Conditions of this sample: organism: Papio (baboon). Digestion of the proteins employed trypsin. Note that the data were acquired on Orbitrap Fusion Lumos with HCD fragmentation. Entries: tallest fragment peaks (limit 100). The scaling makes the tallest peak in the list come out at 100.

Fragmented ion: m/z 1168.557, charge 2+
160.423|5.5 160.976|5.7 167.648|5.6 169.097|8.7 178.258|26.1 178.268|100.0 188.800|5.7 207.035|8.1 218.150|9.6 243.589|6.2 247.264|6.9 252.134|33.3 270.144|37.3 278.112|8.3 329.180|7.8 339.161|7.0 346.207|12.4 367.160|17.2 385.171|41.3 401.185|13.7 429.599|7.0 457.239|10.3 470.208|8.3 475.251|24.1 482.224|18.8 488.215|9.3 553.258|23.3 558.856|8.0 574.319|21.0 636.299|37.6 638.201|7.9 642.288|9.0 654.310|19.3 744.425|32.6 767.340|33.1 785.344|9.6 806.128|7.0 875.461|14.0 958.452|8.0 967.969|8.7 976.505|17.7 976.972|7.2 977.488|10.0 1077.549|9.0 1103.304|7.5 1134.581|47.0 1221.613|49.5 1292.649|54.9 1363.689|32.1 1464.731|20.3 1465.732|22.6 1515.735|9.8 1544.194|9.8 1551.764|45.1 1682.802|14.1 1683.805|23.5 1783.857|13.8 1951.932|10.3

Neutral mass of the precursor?
2335.099 Da, obtained as 2 × (m/z − 1.00728).

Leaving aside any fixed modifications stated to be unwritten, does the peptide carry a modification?
Yes, report cyclisation to pyroglutamate on the N-terminus.

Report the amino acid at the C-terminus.
Lysine, written K.

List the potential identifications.
[-17.0265]-QTTAPATMSTAASGTTMGLVEQAK (very high, 99%)

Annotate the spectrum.
  218.150 y2 +AK
  346.207 y3 +Q
  475.251 y4 +E
  574.319 y5 +V
  744.425 y7 +GL
  875.461 y8 +M
  976.505 y9 +T
  1077.549 y10 +T
  1134.581 y11 +G
  1221.613 y12 +S
  1292.649 y13 +A
  1363.689 y14 +A
  1464.731 y15 +T
  1551.764 y16 +S
  1682.802 y17 +M
  1783.857 y18 +T
  1951.932 y20 +PA
  385.171 b4
  482.224 b5 +P
  553.258 b6 +A
  654.310 b7 +T
  785.344 b8 +M
  329.180 y3-NH3
  457.239 y4-H2O
  967.969 y20-NH3(2+)
  367.160 b4-H2O
  636.299 b7-H2O
  767.340 b8-H2O
  169.097 AP internal
  252.134 TAP-H2O internal
  270.144 TAP internal
  401.185 PATM internal
  488.215 PATMS internal
  1465.732 y15 isotope
  1683.805 y17 isotope

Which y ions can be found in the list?
y2, y3, y4, y5, y7, y8, y9, y10, y11, y12, y13, y14, y15, y16, y17, y18 and y20.

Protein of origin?
calcium/calmodulin-dependent protein kinase (CAMK2B, A0A096MY92, Papio anubis), residues 324 to 347.

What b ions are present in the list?
b4, b5, b6, b7 and b8.

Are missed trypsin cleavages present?
There are none.